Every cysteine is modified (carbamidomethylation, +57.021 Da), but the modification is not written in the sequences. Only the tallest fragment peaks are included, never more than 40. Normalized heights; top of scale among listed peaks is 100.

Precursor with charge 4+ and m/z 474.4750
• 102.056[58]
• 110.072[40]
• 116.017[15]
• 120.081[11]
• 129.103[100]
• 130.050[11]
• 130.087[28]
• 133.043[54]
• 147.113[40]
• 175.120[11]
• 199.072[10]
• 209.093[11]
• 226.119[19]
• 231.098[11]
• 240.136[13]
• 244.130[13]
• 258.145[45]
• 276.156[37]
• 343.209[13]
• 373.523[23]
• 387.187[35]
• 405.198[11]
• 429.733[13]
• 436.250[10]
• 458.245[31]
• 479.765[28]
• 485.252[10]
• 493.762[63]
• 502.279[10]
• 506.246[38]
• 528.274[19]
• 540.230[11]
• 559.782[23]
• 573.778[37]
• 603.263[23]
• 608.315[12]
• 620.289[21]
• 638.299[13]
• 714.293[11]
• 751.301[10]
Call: DKLNHLHGACENTEEK 0.99
Calculated mass: 1893.8639 Da; Precursor mass error: +3.7 ppm; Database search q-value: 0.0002; Source protein: Myosin-9-like (LOC116295300, A0A6P8I228); Precursor neutral mass: 1893.871 Da
Peaks accounted for: 147.113 = y1 | 276.156 = y2 | 405.198 = y3 | 506.246 = y4 | 620.289 = y5 | 244.130 = b2 | 608.315 = b5 | 429.733 = b7^2+ | 458.245 = b8^2+ | 493.762 = b9^2+ | 573.778 = b10^2+ | 638.299 = b11^2+ | 129.103 = y1-H2O | 130.087 = y1-NH3 | 258.145 = y2-H2O | 387.187 = y3-H2O | 603.263 = y5-NH3 | 226.119 = b2-H2O | 485.252 = b9-NH3^2+ | 231.098 = internal TE | 102.056 = imm E | 110.072 = imm H | 133.043 = imm C(cam)

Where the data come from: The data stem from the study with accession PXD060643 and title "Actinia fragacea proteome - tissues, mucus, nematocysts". The sample under study is from Actinia fragacea. Sample conditions: extract: SDT buffer protein extract, trypsin digest. The digesting enzyme was trypsin. Spectra from Q Exactive HF, fragmentation method HCD.